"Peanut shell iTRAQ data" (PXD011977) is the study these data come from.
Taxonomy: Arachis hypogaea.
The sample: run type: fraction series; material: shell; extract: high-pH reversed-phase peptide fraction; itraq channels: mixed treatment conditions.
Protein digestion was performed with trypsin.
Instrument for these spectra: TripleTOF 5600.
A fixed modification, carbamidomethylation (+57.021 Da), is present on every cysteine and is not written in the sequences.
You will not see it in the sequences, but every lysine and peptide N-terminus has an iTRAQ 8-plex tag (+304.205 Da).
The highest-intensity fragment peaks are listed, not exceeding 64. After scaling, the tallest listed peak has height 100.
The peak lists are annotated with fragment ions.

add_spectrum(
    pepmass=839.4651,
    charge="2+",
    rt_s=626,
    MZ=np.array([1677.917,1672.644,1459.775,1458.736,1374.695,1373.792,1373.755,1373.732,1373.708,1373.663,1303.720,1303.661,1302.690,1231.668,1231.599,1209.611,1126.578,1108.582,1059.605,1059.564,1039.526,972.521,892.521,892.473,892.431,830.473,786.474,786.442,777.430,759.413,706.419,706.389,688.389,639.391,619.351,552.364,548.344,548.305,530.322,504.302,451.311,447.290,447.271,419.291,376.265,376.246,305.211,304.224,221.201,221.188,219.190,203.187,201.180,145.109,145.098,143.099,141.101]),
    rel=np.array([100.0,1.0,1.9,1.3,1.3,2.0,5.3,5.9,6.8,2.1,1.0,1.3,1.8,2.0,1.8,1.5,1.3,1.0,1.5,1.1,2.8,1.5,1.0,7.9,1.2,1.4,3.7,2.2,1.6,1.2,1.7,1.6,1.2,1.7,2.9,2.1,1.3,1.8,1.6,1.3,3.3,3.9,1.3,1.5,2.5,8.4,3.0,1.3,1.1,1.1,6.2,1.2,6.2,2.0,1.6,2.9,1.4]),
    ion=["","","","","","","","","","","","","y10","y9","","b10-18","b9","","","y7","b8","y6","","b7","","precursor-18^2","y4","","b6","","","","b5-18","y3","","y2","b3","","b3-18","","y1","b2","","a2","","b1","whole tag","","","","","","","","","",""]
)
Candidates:
1. AATASADFSTK (99%)
Theoretical neutral mass: 1676.9195 Da
Precursor mass error: -2.3 ppm
Explained intensity: 23%
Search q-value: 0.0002
Source protein: Serine-threonine kinase receptor-associated protein (Ahy_A01g000403, A0A444WXJ6)
Location: 76-86
Measured neutral mass: 1676.916 Da
Residues whose order the peaks leave open: none